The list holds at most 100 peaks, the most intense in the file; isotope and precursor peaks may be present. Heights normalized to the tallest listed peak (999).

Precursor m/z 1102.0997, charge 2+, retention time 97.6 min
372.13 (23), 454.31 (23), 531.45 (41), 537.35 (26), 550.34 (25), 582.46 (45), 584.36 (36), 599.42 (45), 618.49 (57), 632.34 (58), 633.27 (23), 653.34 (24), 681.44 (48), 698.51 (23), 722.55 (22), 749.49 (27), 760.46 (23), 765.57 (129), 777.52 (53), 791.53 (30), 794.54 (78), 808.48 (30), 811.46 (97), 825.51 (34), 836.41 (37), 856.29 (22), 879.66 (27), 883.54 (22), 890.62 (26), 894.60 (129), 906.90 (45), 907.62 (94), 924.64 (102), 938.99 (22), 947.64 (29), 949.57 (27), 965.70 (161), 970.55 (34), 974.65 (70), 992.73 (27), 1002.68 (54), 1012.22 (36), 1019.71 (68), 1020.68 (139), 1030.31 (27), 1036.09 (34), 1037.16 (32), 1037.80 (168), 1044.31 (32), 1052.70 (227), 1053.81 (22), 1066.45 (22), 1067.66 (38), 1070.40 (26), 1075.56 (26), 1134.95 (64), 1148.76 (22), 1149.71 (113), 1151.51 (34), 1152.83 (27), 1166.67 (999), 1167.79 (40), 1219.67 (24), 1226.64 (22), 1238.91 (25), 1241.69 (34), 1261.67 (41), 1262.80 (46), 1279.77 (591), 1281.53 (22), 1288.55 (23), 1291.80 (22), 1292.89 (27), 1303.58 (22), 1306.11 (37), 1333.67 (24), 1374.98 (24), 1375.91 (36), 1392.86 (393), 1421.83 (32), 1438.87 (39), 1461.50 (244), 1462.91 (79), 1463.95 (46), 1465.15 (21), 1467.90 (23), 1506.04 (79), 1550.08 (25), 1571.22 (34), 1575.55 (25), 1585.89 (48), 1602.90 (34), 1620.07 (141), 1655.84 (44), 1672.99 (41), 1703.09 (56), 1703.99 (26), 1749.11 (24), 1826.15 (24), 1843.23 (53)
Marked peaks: y5 at 531.45, b5 at 584.36, y6 at 618.49, b6-NH3 at 681.44, b6 at 698.51, y7 at 765.57, b7-NH3 at 794.54, b7 at 811.46, y8 at 894.60, b8-NH3 at 907.62, b8 at 924.64, y9-H2O at 947.64, y9 at 965.70, b9-H2O at 1019.71, b9-NH3 at 1020.68, b9 at 1037.80, y10 at 1052.70, y10 isotope at 1053.81, y11-H2O at 1148.76, y11-NH3 at 1149.71, y11 at 1166.67, y11 isotope at 1167.79, b11 at 1238.91, y12-NH3 at 1262.80, y12 at 1279.77, b12-H2O at 1291.80, b12-NH3 at 1292.89, y13-NH3 at 1375.91, y13 at 1392.86, b13-NH3 at 1421.83, b13 at 1438.87, y14 at 1506.04, b14 at 1585.89, y15 at 1620.07, b15-NH3 at 1655.84, b15 at 1672.99, y16 at 1749.11
Call: VINQENLLINSAEFSGLTIK
How sure: 0.99
Modifications: none
Molecular formula: C98H163N25O32
Theoretical neutral mass: 2202.1896 Da
Precursor mass error: -2.2 ppm
Share of listed intensity explained: 66%
Bonds covered: 12 of 19
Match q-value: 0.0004
Source protein: Leucine--tRNA ligase (leuS, Q5ZZP0)
Protein positions: 321-340
Organism: Mesomycoplasma hyopneumoniae
Observed mass: 2202.185 Da
Residues the ladder does not order: V1-Q4, G16-K20

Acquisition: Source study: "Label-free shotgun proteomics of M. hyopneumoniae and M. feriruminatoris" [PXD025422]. The study covers Mesomycoplasma hyopneumoniae 232 and Mycoplasma feriruminatoris. The sample: strain: 232; material: cells; medium: Hayflick medium without glucose with 0.5% sodium pyruvate; time: 48 h growth. Digested with trypsin. The fragmentation method was CID, and the measurements were made on LTQ Orbitrap Velos. Fragments were measured at unit resolution, so match them within 0.5 m/z.